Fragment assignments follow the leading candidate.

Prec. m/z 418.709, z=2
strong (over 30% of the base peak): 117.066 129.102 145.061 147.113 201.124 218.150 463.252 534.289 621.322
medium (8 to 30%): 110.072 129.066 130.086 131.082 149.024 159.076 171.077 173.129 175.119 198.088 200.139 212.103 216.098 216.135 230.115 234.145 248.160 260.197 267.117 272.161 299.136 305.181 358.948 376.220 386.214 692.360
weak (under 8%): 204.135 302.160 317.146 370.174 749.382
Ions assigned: {"117.066": "a2", "129.066": "int(GA)", "129.102": "y1-H2O", "130.086": "y1-NH3", "131.082": "int(AS-CO)", "145.061": "b2", "147.113": "y1", "159.076": "int(AS)", "198.088": "b3-H2O", "212.103": "int(ASA-H2O)", "216.098": "b3", "216.135": "y2-H2O", "230.115": "int(ASA)", "234.145": "y2", "302.160": "y7-H2O^2", "305.181": "y3", "317.146": "int(ASAS)", "376.220": "y4", "463.252": "y5", "534.289": "y6", "621.322": "y7", "692.360": "y8", "749.382": "y9"}
Sequences that fit:
* SGASASAASK - 99%
PTMs: none
Calculated mass: 835.4036 Da
Matched intensity: 66%
Source protein: Late histone H1-like (LOC118278895, A0A9R0DHV2)
Order taken from the database: none

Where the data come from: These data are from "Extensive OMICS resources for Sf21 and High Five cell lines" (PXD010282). Species listed for the study: Spodoptera frugiperda and Trichoplusia ni. The protease here was trypsin. The software merged each recognised isotope cluster into one peak at charge 1.